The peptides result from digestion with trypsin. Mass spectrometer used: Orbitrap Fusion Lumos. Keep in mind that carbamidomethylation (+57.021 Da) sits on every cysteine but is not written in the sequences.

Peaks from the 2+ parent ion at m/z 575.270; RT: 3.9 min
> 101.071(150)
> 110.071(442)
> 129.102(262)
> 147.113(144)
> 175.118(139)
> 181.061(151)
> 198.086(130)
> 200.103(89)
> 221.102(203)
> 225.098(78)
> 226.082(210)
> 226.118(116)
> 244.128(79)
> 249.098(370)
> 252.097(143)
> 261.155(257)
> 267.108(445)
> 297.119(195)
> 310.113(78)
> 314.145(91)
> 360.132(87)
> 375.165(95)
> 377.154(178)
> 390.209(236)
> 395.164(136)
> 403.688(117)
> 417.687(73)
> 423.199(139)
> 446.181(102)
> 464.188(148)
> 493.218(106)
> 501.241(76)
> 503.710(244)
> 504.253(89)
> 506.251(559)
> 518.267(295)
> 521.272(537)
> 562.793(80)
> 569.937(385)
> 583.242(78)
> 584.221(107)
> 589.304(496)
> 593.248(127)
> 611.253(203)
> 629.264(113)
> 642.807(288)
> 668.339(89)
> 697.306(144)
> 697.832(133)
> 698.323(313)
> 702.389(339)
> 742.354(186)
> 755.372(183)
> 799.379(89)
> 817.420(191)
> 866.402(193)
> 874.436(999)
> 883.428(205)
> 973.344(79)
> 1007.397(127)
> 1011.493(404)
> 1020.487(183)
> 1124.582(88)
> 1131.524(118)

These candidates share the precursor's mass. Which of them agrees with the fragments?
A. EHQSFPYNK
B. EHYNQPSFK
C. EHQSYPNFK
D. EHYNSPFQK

A

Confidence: 99%
Marked peaks: 101.071: imm. Q, 110.071: imm. H, 129.102: y1-H2O, 147.113: y1, 244.128: y2-NH3, 249.098: b2-H2O, 261.155: y2, 267.108: b2, 375.165: internal-PYN, 377.154: b3-H2O, 395.164: b3, 464.188: b4-H2O, 521.272: y4, 611.253: b5-H2O, 629.264: b5, 668.339: y5, 755.372: y6, 866.402: y7-NH3, 883.428: y7, 1020.487: y8